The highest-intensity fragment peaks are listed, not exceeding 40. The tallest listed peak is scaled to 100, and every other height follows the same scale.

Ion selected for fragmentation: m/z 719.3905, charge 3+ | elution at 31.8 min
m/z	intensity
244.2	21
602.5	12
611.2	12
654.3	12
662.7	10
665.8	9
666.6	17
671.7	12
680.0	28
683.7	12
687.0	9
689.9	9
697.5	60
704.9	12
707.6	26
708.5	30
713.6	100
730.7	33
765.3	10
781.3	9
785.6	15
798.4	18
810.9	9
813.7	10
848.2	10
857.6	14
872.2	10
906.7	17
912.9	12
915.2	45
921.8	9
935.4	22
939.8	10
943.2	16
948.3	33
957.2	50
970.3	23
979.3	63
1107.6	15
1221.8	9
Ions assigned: y2 +PK 244.2, y7 697.5, y8 +T 798.4, y9 +H 935.4, y17^2 915.2, y19^2 +GA 979.3, b11 1107.6, b12 +N 1221.8, b12^2 611.2, b13^2 +H 680.0, b14^2 +T 730.7, b18^2 921.8, b19^2 +A 957.2, y16-H2O^2 857.6, b12-H2O^2 602.5, b19-H2O^2 948.3, precursor-H2O^3 713.6
Peptide: AQGAPIRSPTKNHTPSPTAPK
Probability correct: 90%
Mass error: -0.1 ppm; Intensity explained: 64%; Backbone bonds with an ion: 8 of 20; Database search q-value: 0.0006; Protein: Adenylyl cyclase-associated protein (CAP2, A0A6J0V8N1); Species: Pogona vitticeps; Order not shown by the fragments: A1-Q2, G3-A4, P5-K11, P15-T18, P20-K21

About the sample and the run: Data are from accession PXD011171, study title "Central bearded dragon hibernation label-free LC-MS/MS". The analysed material came from Pogona vitticeps. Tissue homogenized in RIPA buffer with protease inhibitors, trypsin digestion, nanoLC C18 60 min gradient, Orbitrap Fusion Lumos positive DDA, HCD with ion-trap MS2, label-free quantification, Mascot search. The proteins underwent trypsin digestion. Instrument used: Orbitrap Fusion Lumos. Fragment tolerance: 0.5 m/z.